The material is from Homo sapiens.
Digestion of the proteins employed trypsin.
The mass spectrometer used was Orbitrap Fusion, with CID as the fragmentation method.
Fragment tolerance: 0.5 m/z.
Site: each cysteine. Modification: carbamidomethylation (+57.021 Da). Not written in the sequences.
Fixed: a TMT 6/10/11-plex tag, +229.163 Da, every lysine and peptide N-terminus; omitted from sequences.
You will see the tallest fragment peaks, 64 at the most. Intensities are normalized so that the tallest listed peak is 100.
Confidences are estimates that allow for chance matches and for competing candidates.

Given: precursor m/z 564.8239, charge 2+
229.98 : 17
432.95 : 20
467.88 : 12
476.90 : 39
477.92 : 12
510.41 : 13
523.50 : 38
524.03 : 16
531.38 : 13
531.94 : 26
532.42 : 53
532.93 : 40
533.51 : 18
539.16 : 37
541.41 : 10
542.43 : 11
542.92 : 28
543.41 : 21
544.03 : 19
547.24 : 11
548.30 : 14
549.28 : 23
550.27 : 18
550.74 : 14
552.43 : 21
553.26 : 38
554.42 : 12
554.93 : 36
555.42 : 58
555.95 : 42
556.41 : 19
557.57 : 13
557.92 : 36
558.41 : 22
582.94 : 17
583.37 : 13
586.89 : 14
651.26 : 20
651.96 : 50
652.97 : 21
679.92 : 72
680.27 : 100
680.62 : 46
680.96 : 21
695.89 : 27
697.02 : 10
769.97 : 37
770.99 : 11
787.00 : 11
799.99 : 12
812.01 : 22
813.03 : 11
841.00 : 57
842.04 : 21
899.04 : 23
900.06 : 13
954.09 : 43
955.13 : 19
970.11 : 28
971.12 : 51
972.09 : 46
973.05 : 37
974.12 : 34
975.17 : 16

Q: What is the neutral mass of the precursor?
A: 1127.633 Da, from (m/z − 1.00728) × 2.

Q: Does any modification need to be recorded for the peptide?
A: Modifications to report: none.

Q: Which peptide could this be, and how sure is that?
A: SCPPVAIR [99%]

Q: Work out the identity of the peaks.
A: 554.93 y5 | 651.96 y6 | 812.01 y7 | 476.90 b2 | 769.97 b5 | 841.00 b6 | 954.09 b7 | 555.42 precursor-H2O^2+ | 477.92 b2 M+1 | 770.99 b5 M+1 | 813.03 y7 M+1 | 842.04 b6 M+1 | 955.13 b7 M+1